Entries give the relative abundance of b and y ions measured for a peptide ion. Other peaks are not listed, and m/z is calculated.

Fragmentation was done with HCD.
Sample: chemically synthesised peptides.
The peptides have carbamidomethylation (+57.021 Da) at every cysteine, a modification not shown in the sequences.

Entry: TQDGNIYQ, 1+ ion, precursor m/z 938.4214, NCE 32
147.076 (25)[y1]  230.114 (75)[b2]  310.140 (49)[y2]  345.140 (48)[b3]  516.205 (91)[b5]  629.289 (100)[b6]

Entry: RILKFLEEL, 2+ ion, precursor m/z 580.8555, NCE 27
132.102 (29)[y1]  261.145 (8)[y2]  383.277 (25)[b3]  386.266 (10)[b6 2+]  390.187 (11)[y3]  450.787 (48)[b7 2+]  511.371 (22)[b4]  515.308 (100)[b8 2+]  658.440 (24)[b5]  771.524 (43)[b6]
778.435 (10)[y6]  900.567 (51)[b7]

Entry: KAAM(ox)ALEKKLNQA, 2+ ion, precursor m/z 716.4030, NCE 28
607.850 (25)[b11 2+]  616.837 (25)[y11 2+]  652.356 (25)[y12 2+]  671.879 (100)[b12 2+]

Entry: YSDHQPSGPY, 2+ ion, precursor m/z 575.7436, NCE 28
182.081 (8)[y1]  251.103 (4)[b2]  279.134 (100)[y2]  336.155 (34)[y3]  423.187 (5)[y4]  436.680 (5)[b8 2+]  485.207 (19)[b9 2+]  503.188 (11)[b4]  520.240 (31)[y5]  631.247 (55)[b5]
648.299 (3)[y6]  728.300 (5)[b6]  785.358 (2)[y7]  815.332 (25)[b7]  872.353 (76)[b8]  900.385 (7)[y8]  969.406 (3)[b9]  987.417 (13)[y9]

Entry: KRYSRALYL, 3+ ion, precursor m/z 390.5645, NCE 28
132.102 (40)[y1]  285.203 (1)[b2]  295.165 (6)[y2]  346.204 (7)[b5 2+]  381.722 (19)[b6 2+]  438.264 (72)[b7 2+]  519.796 (100)[b8 2+]  875.521 (3)[b7]

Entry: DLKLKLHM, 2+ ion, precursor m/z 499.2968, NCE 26
287.117 (20)[y2]  385.241 (60)[y6 2+]  424.771 (70)[b7 2+]  441.783 (100)[y7 2+]  470.297 (10)[b4]  528.296 (20)[y4]  641.380 (40)[y5]  769.475 (20)[y6]

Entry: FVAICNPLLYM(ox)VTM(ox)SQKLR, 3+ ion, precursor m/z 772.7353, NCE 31
175.119 (20)[y1]  247.144 (100)[b2]  288.203 (9)[y2]  318.181 (66)[b3]  416.298 (6)[y3]  431.265 (6)[b4]  563.291 (4)[y9 2+]  631.389 (9)[y5]  644.823 (9)[y10 2+]  701.365 (11)[y11 2+]
757.907 (4)[y12 2+]  778.424 (9)[y6]  806.433 (71)[y13 2+]  863.455 (21)[y14 2+]  879.472 (24)[y7]  943.470 (41)[y15 2+]  978.540 (11)[y8]  1000.012 (19)[y16 2+]  1028.560 (3)[b9]  1035.531 (43)[y17 2+]
1085.065 (3)[y18 2+]  1125.575 (14)[y9]  1191.623 (3)[b10]  1288.639 (24)[y10]  1401.723 (9)[y11]  1611.860 (6)[y13]  1725.903 (3)[y14]